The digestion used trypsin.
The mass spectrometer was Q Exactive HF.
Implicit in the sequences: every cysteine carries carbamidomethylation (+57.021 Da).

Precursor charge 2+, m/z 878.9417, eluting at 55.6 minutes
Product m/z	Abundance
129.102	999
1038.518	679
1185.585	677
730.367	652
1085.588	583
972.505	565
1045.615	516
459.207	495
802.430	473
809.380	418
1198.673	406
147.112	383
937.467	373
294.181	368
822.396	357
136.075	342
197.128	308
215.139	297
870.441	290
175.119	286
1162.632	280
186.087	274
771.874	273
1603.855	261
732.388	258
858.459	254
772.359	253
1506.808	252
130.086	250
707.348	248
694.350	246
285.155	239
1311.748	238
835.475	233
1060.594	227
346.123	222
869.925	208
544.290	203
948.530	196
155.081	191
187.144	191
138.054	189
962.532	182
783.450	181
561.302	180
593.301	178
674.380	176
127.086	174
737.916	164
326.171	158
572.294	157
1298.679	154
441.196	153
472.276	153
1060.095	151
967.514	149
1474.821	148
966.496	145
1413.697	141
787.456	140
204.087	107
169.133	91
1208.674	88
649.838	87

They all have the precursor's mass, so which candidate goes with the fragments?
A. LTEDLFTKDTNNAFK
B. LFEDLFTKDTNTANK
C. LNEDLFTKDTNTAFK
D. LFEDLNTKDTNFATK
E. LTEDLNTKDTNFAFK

Answer: A

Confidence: 0.99
Peak assignments:
147.11: y1
294.18: y2
593.30: y5
694.35: y6
809.38: y7
937.47: y8
1038.52: y9
1185.59: y10
1298.68: y11
649.84: y11 2+
1413.70: y12
707.35: y12 2+
771.87: y13 2+
822.40: y14 2+
215.14: b2
459.21: b4
572.29: b5
129.10: y1-H2O
130.09: y1-NH3
197.13: b2-H2O
326.17: b3-H2O
441.20: b4-H2O
187.14: a2
869.93: parent-H2O 2+
346.12: internal-TED